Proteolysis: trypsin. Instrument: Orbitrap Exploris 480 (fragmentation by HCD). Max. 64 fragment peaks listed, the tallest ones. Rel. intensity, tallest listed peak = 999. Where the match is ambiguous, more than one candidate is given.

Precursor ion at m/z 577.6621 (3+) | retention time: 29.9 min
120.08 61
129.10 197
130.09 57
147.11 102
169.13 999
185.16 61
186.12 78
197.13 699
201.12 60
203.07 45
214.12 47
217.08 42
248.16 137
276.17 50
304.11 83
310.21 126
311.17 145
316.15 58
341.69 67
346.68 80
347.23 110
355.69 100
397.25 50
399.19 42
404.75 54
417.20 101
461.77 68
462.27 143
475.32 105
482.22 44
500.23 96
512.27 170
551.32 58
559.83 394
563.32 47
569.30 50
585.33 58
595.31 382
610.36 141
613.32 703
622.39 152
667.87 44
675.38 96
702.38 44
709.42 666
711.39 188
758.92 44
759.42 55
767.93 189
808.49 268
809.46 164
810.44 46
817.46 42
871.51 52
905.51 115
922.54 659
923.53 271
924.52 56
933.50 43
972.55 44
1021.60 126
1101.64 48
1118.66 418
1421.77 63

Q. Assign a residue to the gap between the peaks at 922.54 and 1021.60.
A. The two peaks differ by 99.06; this matches valine (V), residue mass 99.07.

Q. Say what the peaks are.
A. 147.11 = y1+ | 248.16 = y2+ | 347.23 = y3+ | 475.32 = y4+ | 622.39 = y5+ | 709.42 = y6+ | 808.49 = y7+ | 404.75 = y7++ | 922.54 = y8+ | 461.77 = y8++ | 1021.60 = y9+ | 1118.66 = y10+ | 559.83 = y10++ | 610.36 = y11++ | 667.87 = y12++ | 1421.77 = y13+ | 711.39 = y13++ | 767.93 = y14++ | 817.46 = y15++ | 197.13 = b2+ | 310.21 = b3+ | 397.25 = b4+ | 512.27 = b5+ | 613.32 = b6+ | 129.10 = y1-H2O+ | 130.09 = y1-NH3+ | 905.51 = y8-NH3+ | 1101.64 = y10-NH3+ | 551.32 = y10-NH3++ | 702.38 = y13-H2O++ | 758.92 = y14-H2O++ | 759.42 = y14-NH3++ | 595.31 = b6-H2O+ | 169.13 = a2+ | 585.33 = a6+ | 186.12 = internal VN-CO | 201.12 = internal IS | 203.07 = internal SD | 214.12 = internal VN | 217.08 = internal DT | 276.17 = internal FK | 304.11 = internal SDT | 311.17 = internal PVN | 316.15 = internal ISD | 417.20 = internal ISDT | 462.27 = internal VSFK | 120.08 = imm. F

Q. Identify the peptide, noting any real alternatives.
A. PVISDTPVNVSFKVTK [99%]

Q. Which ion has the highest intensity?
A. The m/z 169.13 peak is a2+, meaning the first 2 residues (PV), charge 1+, minus CO.

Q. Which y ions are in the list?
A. y1, y2, y3, y4, y5, y6, y7, y8, y9, y10, y11, y12, y13, y14 and y15.

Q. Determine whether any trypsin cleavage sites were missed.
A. 1 left uncut: after K13.

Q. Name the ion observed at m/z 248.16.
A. m/z 248.16 represents y2+, namely the last 2 residues (TK), charge 1+.